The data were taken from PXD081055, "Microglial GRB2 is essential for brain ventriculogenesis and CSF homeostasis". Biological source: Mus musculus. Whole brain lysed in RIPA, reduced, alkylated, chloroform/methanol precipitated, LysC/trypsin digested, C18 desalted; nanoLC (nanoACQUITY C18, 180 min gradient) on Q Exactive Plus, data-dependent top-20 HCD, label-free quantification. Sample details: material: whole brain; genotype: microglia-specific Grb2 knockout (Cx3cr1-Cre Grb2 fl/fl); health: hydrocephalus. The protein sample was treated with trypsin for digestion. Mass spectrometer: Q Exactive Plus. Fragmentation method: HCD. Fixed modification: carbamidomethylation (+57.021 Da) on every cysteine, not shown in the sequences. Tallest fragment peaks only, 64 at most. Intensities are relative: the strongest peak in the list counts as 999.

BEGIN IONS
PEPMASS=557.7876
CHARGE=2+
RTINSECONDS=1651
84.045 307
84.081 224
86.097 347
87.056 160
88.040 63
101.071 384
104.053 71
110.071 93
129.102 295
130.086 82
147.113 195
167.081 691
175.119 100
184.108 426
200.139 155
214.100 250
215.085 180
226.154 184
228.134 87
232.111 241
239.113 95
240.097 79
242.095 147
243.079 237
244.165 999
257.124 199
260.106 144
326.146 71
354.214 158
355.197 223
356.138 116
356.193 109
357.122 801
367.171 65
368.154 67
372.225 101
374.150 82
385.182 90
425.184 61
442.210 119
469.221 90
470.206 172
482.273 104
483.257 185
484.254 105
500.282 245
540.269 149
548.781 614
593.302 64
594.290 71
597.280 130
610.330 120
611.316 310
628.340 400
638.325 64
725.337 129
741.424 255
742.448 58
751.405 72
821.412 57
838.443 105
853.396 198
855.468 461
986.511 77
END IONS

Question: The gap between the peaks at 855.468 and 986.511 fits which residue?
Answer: A difference of 131.043 is observed; it matches methionine (M), residue mass 131.040.

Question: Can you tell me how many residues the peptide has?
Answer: Peptide length = 9 residues.

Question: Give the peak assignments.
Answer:
mz,ion
84.045,imm. Q-NH3
84.081,imm. K-NH3
86.097,imm. L/I
87.056,imm. N
101.071,a1
104.053,imm. M
129.102,y1-H2O
130.086,y1-NH3
147.113,y1
200.139,NL-CO internal
226.154,y2-H2O
228.134,NL internal
232.111,a2
242.095,b2-H2O
243.079,b2-NH3
244.165,y2
257.124,QQ internal
260.106,b2
354.214,y3-H2O
355.197,y3-NH3
356.138,b3-H2O
356.193,NLQ internal
357.122,b3-NH3
372.225,y3
374.150,b3
385.182,QQQ internal
469.221,b4-H2O
470.206,b4-NH3
482.273,y4-H2O
483.257,y4-NH3
484.254,NLQQ internal
500.282,y4
548.781,precursor-H2O^2+
597.280,b5-H2O
611.316,y5-NH3
628.340,y5
725.337,b6-H2O
741.424,y6
838.443,y7-NH3
853.396,b7-H2O
855.468,y7
986.511,y8

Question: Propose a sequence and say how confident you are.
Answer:
1) QMNLQQQPK	secure, 99%

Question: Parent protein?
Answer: Serine/threonine-protein kinase PAK 1 (Pak1, O88643), residues 300 to 308; the same sequence is also encoded elsewhere (other genes: 1).

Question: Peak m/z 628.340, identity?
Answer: The identity of the m/z 628.340 peak is y5: the last 5 residues (QQQPK), charge 1+.

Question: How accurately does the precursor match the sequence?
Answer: The theoretical m/z is 557.7873, which gives an error of +0.5 ppm.

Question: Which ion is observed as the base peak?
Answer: That peak, m/z 244.165, is y2: the last 2 residues (PK), charge 1+.